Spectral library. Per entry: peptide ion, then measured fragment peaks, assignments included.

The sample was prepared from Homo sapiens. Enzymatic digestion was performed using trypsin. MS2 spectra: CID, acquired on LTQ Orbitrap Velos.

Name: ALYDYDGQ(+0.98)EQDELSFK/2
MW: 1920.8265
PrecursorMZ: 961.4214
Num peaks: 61
317.040 6
322.241 7
324.938 6
335.138 6
370.691 12
371.100 36
371.242 5
381.220 19 y3
463.224 7 b4
494.303 8 y4
511.891 7
557.189 12 internal-YDYD
623.346 12 y5
626.291 17 b5
682.633 6
730.819 10
738.373 21 y6
741.313 14 b6
756.340 11
824.346 23
843.165 6
849.395 13 y7-NH3
860.350 28 y14-H2O 2+
866.426 19 y7
869.356 69 y14 2+
873.368 6
887.453 12
909.364 11 b8-H2O
921.448 7
927.382 14 b8
929.439 12
929.969 12
934.431 16
939.747 13
940.095 8
940.434 8
943.411 6
943.922 16
952.462 8
977.467 8 y8-H2O
995.465 49 y8
996.453 31
1036.423 60
1055.427 10
1056.410 7 b9
1109.535 7
1124.517 15 y9
1137.471 44
1139.773 8
1181.535 90 y10
1184.476 12 b10
1250.541 11
1296.561 100 y11
1337.584 34
1442.617 11 y12-NH3
1459.616 33 y12
1541.635 20 b13
1574.619 27 y13
1575.657 17
1758.730 7 b15-NH3
1791.079 10
Assignment confidence: high

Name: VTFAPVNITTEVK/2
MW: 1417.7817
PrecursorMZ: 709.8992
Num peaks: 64
229.118 5
320.160 2 internal-TFA
330.181 7 b3-H2O
342.202 16
391.231 3 a4
413.276 9
419.228 8 b4
441.271 21
489.274 100
500.787 18 y9 2+
536.307 5 y10 2+
538.810 2
539.305 2
577.314 5 y5
597.355 2
609.840 12 y11 2+
616.817 4
617.317 7
633.798 2
634.305 2
654.622 2
660.365 3 y12 2+
671.303 2
675.347 2
675.947 2
676.275 4
676.619 3
677.342 2
682.391 5
687.381 2
687.646 1
691.317 3
691.847 2
692.336 7
694.358 2
694.679 2
697.376 2
699.876 1
700.350 3
700.869 3
724.290 1
725.295 2
804.446 4 y7
820.394 6
838.364 2
840.431 1
880.489 4
927.474 1
933.484 2
937.448 2
938.472 2
974.531 1
977.540 91
990.501 6
1000.566 63 y9
1057.543 2
1066.483 2
1071.600 8 y10
1074.550 3
1076.602 2
1119.539 2
1120.542 3
1218.673 9 y11
1272.674 1 b12
Assignment confidence: high